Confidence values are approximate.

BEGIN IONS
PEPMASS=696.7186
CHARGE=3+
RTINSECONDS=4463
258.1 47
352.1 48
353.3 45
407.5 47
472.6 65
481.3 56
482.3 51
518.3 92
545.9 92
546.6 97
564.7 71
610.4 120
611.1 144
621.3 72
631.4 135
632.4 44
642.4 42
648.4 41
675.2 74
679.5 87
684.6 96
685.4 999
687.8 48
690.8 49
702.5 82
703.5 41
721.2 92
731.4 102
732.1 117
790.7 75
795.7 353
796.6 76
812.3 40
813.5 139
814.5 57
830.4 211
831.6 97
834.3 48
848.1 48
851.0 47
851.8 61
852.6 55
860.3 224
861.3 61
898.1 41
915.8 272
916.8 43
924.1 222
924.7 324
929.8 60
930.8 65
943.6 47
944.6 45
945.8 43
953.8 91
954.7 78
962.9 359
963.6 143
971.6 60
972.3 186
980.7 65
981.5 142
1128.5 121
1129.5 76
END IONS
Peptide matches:
#1 QIQEKLEEFIQALNKEK 0.99
Error: +3.7 ppm
Cleavages seen: 11 of 16
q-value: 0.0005
What each peak is:
* 258.1 = y2-H2O
* 472.6 = y8(2+)
* 481.3 = b4-H2O
* 518.3 = y4
* 545.9 = y9(2+)
* 610.4 = y10(2+) or b5-NH3
* 631.4 = y5
* 632.4 = y5 isotope
* 675.2 = y11(2+)
* 702.5 = y6
* 703.5 = y6 isotope
* 731.4 = y12(2+)
* 795.7 = y13(2+)
* 813.5 = y7-NH3
* 814.5 = y7-NH3 isotope
* 830.4 = y7
* 831.6 = y7 isotope
* 860.3 = y14(2+)
* 924.1 = y15(2+)
* 943.6 = y8

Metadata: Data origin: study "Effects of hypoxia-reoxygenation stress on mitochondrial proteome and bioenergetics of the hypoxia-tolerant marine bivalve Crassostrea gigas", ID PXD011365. In terms of species, the sample is from Magallana gigas. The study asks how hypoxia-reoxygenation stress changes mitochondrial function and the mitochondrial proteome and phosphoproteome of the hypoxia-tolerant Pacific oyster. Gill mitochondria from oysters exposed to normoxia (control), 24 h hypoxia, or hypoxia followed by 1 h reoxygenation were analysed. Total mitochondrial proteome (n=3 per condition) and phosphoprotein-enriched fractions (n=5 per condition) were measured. Conditions of this sample: material: gill mitochondria. The peptides result from digestion with trypsin. Fragmentation technique: CID. Expect fragment mass errors of up to 0.5 m/z.